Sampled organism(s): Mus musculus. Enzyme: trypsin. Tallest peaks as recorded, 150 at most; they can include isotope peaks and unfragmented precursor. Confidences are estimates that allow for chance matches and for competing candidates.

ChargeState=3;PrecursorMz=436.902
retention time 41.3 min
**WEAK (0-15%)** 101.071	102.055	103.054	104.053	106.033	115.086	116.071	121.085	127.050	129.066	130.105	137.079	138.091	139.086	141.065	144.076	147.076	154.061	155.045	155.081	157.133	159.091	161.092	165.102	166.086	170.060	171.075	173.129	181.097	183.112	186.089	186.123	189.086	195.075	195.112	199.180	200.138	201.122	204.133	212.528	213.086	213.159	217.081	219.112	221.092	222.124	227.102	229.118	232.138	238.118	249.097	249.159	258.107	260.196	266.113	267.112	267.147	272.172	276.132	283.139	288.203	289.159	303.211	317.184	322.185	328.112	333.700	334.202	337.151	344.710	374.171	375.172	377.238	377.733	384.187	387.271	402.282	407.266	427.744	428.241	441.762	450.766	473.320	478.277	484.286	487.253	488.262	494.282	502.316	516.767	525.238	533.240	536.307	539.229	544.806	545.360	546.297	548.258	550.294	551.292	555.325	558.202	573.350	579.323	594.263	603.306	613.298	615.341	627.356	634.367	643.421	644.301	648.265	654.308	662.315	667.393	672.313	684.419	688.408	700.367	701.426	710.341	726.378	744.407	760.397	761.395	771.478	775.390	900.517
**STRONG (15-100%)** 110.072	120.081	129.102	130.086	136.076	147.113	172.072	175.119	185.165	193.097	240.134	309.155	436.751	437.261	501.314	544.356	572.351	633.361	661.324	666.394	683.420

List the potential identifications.
GYTSEQVAAVKR
Confidence: near certain

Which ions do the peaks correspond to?
* 101.071 = immonium Q
* 102.055 = immonium E
* 136.076 = immonium Y
* 137.079 = immonium Y isotope
* 175.119 = y1
* 193.097 = a2
* 221.092 = b2
* 303.211 = y2
* 377.733 = y7-NH3 2+
* 402.282 = y3
* 441.762 = y8-H2O 2+
* 450.766 = y8 2+
* 473.320 = y4
* 494.282 = y9 2+
* 544.356 = y5
* 544.806 = y10 2+
* 545.360 = y5 isotope
* 643.421 = y6
* 648.265 = b6-H2O
* 771.478 = y7
* 900.517 = y8

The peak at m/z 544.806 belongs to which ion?
That peak, m/z 544.806, is y10 2+: the last 10 residues (TSEQVAAVKR), charge 2+.

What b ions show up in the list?
b2.

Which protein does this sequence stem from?
DnaJ homolog subfamily B member 12 (Dnajb12, Q9QYI4), residues 94 to 105.